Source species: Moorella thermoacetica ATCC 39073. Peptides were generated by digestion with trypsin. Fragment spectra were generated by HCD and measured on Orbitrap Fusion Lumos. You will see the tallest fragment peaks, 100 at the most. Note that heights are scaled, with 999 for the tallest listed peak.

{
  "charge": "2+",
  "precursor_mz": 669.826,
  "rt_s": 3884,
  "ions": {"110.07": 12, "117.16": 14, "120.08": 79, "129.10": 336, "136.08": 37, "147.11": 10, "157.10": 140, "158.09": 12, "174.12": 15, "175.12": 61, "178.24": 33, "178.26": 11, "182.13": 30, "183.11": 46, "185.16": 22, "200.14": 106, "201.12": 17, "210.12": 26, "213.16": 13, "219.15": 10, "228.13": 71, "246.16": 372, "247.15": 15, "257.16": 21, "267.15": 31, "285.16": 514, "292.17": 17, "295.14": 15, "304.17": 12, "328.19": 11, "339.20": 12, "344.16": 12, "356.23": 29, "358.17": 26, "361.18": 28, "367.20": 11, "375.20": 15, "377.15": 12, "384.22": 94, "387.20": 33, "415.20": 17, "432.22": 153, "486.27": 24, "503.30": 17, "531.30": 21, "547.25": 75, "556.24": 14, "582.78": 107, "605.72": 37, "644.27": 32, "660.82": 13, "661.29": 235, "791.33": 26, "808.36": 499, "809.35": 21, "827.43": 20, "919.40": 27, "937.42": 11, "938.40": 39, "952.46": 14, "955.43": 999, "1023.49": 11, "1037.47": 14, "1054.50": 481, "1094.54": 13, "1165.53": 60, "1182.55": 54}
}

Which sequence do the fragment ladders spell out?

Charge 2+ and m/z 669.826 put the neutral mass of the precursor at 1337.637 Da.

With water plus a proton (19.018) as the starting point, the y ladder from the C-terminus reads:
y1 175.12: +156.10 = R
y2 246.16: +71.04 = A
y3 361.18: +115.02 = D
y4 432.22: +71.04 = A
y5 547.25: +115.03 = D
y6 661.29: +114.04 = N
y7 808.36: +147.07 = F
y8 955.43: +147.07 = F
y9 1054.50: +99.07 = V
y10 1182.55: +128.05 = Q
What remains between the final y ion and the whole peptide (MH+)? 156.09 = a gap (could be R, or G + V, in either order)

Reading the b ions from the N-terminus, with a proton (1.007) as the start:
b 157.10: +156.09 = a gap (could be R, or G + V, in either order)
b 285.16: +128.06 = Q
b 384.22: +99.06 = V
b 531.30: +147.08 = F

From these steps alone: (156.09 Da)QVFFNDADAR.

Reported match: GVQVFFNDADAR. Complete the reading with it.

Gap 156.09 -> GV (156.090)
Calculated mass 1337.636 Da; observed 1337.637 Da.

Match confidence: very strong
Interpreted peaks: 120.08 = imm F | 129.10 = a2 | 157.10 = b2 | 158.09 = y1-NH3 | 175.12 = y1 | 200.14 = internal VQ-CO | 219.15 = internal VF-CO | 228.13 = internal VQ | 246.16 = y2 | 247.15 = internal VF | 257.16 = a3 | 267.15 = b3-H2O | 285.16 = b3 | 295.14 = internal FF | 344.16 = y3-NH3 | 356.23 = a4 | 361.18 = y3 | 367.20 = b4-NH3 | 375.20 = internal QVF | 377.15 = internal FND | 384.22 = b4 | 415.20 = y4-NH3 | 432.22 = y4 | 503.30 = a5 | 531.30 = b5 | 547.25 = y5 | 582.78 = y10-H2O 2+ | 644.27 = y6-NH3 | 660.82 = precursor-H2O 2+ | 661.29 = y6 | 791.33 = y7-NH3 | 808.36 = y7 | 937.42 = y8-H2O | 938.40 = y8-NH3 | 955.43 = y8 | 1037.47 = y9-NH3 | 1054.50 = y9 | 1165.53 = y10-NH3 | 1182.55 = y10